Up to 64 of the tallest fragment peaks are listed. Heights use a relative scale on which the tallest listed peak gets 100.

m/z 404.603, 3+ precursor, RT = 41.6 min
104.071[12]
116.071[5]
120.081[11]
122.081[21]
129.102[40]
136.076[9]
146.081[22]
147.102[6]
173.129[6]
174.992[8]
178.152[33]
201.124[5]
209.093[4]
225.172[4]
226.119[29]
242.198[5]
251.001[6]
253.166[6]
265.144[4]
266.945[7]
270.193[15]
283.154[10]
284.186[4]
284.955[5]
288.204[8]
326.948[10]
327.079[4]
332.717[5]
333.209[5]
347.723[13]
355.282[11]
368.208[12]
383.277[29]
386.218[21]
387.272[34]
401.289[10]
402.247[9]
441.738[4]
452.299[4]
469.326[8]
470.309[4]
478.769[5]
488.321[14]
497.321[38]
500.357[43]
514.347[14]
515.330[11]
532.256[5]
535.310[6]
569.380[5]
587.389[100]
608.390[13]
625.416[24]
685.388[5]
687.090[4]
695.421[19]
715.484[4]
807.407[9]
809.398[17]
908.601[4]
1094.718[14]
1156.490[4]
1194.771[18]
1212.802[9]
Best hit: RLLNKSIIRV
Posterior probability: 99%
Modified residues: none
Intensity explained: 46%
Bonds covered: 7 of 9
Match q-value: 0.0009
Species: Homo sapiens
Observed mass: 1210.787 Da
What each peak is: [(173.129, "SI-CO internal"), (201.124, "SI internal"), (242.198, "a2"), (253.166, "b2-NH3"), (270.193, "b2"), (347.723, "b6-H2O(2+)"), (355.282, "a3"), (383.277, "b3"), (387.272, "y3"), (469.326, "a4"), (470.309, "SIIR internal"), (497.321, "b4"), (500.357, "y4"), (569.380, "y5-H2O"), (587.389, "y5"), (608.390, "b5-NH3"), (625.416, "b5"), (695.421, "b6-NH3"), (715.484, "y6"), (1094.718, "b9")]

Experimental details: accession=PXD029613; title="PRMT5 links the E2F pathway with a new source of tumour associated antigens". In terms of species, the sample is from Homo sapiens. Sample details: strain: HCT116; material: colon cancer cells. Take into account that no protease digestion was applied to these peptides. The data come from Orbitrap Fusion Lumos.